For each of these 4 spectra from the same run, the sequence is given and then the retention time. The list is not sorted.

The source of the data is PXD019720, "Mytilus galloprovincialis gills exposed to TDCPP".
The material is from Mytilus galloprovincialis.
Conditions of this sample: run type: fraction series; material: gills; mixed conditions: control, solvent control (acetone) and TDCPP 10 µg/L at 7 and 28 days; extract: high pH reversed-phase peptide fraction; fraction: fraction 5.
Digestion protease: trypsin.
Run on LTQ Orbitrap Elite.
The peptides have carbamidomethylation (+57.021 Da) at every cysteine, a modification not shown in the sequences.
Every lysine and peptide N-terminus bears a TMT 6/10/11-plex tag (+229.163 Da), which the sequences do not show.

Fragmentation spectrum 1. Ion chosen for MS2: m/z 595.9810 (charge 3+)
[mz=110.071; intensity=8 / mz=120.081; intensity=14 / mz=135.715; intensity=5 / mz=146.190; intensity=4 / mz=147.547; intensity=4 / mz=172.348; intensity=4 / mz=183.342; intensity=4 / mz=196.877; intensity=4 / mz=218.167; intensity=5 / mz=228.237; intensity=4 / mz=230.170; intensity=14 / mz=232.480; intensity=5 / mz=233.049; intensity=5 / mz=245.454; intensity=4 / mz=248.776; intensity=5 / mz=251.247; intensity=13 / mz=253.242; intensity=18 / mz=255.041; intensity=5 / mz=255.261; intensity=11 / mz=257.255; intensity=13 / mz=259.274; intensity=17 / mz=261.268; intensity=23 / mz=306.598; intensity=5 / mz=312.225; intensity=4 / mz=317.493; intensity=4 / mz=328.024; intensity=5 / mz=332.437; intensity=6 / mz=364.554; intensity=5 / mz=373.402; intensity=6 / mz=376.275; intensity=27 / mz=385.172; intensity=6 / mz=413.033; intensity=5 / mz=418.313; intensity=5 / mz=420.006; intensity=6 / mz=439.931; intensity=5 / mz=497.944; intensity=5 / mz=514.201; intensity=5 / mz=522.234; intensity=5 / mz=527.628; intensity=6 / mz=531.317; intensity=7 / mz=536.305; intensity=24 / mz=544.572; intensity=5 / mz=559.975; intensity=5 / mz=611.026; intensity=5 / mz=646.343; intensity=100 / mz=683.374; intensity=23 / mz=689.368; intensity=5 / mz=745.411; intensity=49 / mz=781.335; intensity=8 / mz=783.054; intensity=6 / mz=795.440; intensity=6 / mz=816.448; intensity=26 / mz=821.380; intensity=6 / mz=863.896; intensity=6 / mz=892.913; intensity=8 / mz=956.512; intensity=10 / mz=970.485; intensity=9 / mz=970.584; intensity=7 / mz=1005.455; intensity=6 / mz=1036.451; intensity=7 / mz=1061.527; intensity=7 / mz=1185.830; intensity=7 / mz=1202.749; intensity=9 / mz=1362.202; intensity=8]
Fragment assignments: 120.08 is imm(F), 230.17 is whole tag, 376.28 is y1, 531.32 is b3, 536.31 is y2, 646.34 is b4, 683.37 is y3, 745.41 is b5, 816.45 is b6, 956.51 is b8-H2O, 970.49 is y6
Best hit: IGMDVAASEFCK
ID confidence: near certain
Recorded at 147.6 min

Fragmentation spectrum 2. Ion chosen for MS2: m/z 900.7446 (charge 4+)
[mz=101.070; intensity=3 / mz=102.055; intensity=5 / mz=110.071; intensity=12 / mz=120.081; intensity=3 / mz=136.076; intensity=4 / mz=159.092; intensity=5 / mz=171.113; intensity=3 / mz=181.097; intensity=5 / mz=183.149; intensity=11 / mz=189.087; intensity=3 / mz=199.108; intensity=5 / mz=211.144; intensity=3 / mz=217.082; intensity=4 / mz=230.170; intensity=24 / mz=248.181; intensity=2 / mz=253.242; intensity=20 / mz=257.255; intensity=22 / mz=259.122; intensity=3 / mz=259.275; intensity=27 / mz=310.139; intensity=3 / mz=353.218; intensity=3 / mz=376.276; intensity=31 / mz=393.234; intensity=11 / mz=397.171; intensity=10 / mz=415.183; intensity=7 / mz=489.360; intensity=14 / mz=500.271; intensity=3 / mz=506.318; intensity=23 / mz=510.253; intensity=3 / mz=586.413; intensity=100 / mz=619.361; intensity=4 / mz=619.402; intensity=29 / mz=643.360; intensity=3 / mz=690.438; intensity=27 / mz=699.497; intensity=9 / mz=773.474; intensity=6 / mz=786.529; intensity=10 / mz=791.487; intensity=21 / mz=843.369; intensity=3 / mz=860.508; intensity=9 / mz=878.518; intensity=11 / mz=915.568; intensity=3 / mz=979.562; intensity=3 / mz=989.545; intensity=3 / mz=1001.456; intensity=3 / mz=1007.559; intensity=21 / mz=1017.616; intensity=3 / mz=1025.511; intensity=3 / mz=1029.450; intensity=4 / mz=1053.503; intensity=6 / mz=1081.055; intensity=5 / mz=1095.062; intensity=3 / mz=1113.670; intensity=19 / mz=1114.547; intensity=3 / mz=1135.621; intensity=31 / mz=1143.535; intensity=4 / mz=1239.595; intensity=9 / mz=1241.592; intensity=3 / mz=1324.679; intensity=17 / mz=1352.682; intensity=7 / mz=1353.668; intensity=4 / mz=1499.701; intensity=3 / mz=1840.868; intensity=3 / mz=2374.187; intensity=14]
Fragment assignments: 101.07 is imm(Q), 102.06 is imm(E), 110.07 is imm(H), 136.08 is imm(Y), 159.09 is imm(W), 171.11 is int PT-CO, 181.10 is int PT-H2O, 183.15 is int PI-CO, 189.09 is int TS, 199.11 is int PT, 211.14 is int PI, 217.08 is int SE, 230.17 is whole tag, 353.22 is int PIAA, 376.28 is y1, 393.23 is b1, 415.18 is int PTES, 489.36 is y2, 506.32 is b2, 586.41 is y3, 619.40 is b3, 690.44 is b4, 699.50 is y4, 773.47 is b5-H2O, 786.53 is y5, 791.49 is b5, 860.51 is b6-H2O, 878.52 is b6, 915.57 is y6, 979.56 is a7, 989.55 is b7-H2O, 1007.56 is b7, 1113.67 is y8, 1135.62 is b8, 2374.19 is b18
Best hit: YLIATSEQPIAAYHRDEWIPTESLPIK
ID confidence: near certain
Recorded at 171.5 min

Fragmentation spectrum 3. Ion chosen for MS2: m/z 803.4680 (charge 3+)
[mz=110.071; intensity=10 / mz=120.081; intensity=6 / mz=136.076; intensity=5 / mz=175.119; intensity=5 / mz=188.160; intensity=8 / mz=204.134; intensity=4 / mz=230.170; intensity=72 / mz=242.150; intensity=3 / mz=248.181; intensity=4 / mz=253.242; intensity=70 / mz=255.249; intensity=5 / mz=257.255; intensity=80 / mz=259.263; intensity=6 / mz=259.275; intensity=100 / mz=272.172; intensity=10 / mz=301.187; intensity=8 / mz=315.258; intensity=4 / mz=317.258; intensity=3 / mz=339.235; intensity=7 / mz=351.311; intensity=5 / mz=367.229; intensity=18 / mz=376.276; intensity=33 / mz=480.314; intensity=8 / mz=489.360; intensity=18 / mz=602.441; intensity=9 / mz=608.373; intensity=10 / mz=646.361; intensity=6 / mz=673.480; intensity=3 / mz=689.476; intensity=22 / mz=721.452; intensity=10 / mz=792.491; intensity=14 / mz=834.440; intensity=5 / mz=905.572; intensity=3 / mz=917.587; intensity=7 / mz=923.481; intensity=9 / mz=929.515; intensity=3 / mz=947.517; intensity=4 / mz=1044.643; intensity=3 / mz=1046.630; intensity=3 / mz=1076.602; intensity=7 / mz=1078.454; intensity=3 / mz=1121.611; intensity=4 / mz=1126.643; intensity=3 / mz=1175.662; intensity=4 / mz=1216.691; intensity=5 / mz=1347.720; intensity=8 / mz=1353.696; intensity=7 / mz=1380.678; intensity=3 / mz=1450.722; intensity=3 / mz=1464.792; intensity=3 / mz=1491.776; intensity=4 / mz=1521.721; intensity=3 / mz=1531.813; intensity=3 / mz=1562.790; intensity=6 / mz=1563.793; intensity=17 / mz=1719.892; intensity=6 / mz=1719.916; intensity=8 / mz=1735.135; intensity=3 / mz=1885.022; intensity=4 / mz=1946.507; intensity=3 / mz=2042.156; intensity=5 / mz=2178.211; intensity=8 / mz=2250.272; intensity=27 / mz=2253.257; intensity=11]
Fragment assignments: 110.07 is imm(H), 230.17 is whole tag, 339.24 is a1, 367.23 is b1, 376.28 is y1, 480.31 is b2, 489.36 is y2, 602.44 is y3, 608.37 is b3, 689.48 is y4, 721.45 is b4, 792.49 is b5, 905.57 is b6, 917.59 is y6, 1044.64 is b7-NH3, 1046.63 is y7, 1175.66 is y8, 1216.69 is b9-NH3, 1347.72 is y10, 1719.92 is b13, 2042.16 is y16
Best hit: HLQLAIRGDEELDSLIK
ID confidence: near certain
Recorded at 145.5 min

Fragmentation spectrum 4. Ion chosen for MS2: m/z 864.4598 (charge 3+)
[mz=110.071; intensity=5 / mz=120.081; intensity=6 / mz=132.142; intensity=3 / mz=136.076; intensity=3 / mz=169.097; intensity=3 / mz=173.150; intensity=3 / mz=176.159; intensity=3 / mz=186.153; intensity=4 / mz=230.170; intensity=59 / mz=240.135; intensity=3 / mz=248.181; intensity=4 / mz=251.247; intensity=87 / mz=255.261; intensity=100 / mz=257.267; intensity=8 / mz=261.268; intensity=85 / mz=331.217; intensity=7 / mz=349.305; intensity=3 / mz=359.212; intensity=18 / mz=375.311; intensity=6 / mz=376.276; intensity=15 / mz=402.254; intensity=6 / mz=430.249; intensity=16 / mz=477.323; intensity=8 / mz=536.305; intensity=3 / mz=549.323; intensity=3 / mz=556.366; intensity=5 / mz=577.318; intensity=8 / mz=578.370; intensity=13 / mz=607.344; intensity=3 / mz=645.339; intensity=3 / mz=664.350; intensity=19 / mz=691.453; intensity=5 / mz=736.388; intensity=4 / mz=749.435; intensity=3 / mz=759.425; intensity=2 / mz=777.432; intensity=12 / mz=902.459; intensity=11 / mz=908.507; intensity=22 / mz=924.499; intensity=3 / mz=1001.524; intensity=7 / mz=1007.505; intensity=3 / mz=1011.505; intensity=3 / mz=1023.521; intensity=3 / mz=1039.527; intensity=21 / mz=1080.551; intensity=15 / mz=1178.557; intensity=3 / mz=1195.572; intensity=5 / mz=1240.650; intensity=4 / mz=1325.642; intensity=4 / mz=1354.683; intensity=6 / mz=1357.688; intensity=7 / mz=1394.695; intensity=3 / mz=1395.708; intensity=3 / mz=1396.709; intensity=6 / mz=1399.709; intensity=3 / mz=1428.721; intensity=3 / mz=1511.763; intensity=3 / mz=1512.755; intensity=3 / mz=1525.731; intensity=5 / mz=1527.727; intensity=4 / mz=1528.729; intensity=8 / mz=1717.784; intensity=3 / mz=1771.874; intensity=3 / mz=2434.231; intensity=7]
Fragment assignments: 120.08 is imm(F), 230.17 is whole tag, 331.22 is a1, 359.21 is b1, 376.28 is y1, 402.25 is a2, 430.25 is b2, 477.32 is y2, 549.32 is a3, 577.32 is b3, 578.37 is y3, 645.34 is int DKDG, 664.35 is b4, 691.45 is y4, 749.44 is a5, 759.43 is b5-H2O, 777.43 is b5, 908.51 is y6, 924.50 is b6, 1007.51 is b14++, 1039.53 is b7, 1080.55 is y8, 1178.56 is y9-NH3, 1195.57 is y9
Best hit: EAFSLFDKDGDGCITTK
ID confidence: near certain
Recorded at 150.4 min